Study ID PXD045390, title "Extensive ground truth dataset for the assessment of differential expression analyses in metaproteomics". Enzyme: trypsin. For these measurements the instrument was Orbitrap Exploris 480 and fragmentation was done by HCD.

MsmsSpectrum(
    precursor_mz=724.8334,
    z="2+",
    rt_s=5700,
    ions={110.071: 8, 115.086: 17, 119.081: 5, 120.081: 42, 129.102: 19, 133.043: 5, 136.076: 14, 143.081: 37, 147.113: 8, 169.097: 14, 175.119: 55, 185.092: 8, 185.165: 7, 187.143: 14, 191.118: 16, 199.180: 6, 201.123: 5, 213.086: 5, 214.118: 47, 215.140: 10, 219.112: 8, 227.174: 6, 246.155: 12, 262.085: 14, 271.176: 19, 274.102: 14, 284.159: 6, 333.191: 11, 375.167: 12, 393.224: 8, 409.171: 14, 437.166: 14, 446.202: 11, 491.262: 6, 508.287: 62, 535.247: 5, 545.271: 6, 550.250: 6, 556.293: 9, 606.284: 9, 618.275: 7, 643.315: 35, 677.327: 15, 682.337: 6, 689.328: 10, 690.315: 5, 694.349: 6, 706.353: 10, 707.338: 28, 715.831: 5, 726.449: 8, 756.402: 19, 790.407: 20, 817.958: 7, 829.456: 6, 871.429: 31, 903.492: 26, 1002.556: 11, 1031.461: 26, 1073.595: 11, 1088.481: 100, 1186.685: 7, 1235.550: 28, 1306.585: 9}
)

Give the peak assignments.
mz,ion
115.086,a_2
120.081,imm F
133.043,imm C(cam)
136.076,imm Y
143.081,b_2
175.119,y_1
191.118,internal-AF-28
201.123,internal-IS
214.118,b_3
219.112,internal-AF
246.155,y_2
393.224,y_3
556.293,y_4
618.275,y_10^2+
643.315,y_5
715.831,prec-18^2+
756.402,y_6
871.429,y_7
1031.461,y_8
1088.481,y_9
1235.550,y_10
1306.585,y_11

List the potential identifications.
AAAFGC(+57.02)DISYFAR - high

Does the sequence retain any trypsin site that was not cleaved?
None.